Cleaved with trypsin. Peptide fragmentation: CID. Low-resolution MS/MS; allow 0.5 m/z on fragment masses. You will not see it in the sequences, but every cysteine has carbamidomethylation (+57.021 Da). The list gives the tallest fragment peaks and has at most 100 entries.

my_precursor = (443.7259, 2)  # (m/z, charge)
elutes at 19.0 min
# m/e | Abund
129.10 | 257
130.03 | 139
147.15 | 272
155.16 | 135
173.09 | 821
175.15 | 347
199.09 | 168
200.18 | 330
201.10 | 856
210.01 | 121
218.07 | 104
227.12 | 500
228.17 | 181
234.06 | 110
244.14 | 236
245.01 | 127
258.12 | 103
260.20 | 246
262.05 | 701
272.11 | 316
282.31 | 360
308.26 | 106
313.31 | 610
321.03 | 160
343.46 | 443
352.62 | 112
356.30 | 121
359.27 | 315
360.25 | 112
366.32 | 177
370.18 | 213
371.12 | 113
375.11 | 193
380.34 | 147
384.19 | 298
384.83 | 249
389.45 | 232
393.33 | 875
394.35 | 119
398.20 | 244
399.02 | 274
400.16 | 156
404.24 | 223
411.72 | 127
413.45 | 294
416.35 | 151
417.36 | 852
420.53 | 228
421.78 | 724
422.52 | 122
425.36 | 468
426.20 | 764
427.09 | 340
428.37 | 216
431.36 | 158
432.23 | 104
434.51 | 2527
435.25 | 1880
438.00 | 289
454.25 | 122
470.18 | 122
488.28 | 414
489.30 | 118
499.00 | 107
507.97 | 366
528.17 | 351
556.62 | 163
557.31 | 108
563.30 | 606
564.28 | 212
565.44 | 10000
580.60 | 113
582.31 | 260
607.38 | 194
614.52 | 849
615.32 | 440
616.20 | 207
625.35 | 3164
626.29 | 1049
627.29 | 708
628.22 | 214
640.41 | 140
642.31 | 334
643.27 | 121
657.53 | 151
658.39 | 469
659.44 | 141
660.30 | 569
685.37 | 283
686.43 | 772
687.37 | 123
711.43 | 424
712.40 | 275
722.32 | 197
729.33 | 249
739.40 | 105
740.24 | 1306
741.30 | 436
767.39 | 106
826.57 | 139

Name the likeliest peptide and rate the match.
TCHEVLK (0.99)

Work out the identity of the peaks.
y1-H2O (129.10); y1 (147.15); b2-H2O (244.14); y2 (260.20); b2 (262.05); y3 (359.27); y3 iso1 (360.25); y6++ (393.33); b3 (399.02); p-H2O++ (434.51); y4 (488.28); y4 iso1 (489.30); b4 (528.17); y5 (625.35); y5 iso1 (626.29); b6 (740.24); b6 iso1 (741.30)

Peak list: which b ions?
b2, b3, b4 and b6.

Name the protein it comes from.
Citrate synthase (gltA, P0ABH7), residues 322 to 328.

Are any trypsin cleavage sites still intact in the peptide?
Zero.

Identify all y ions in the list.
y1, y2, y3, y4, y5 and y6.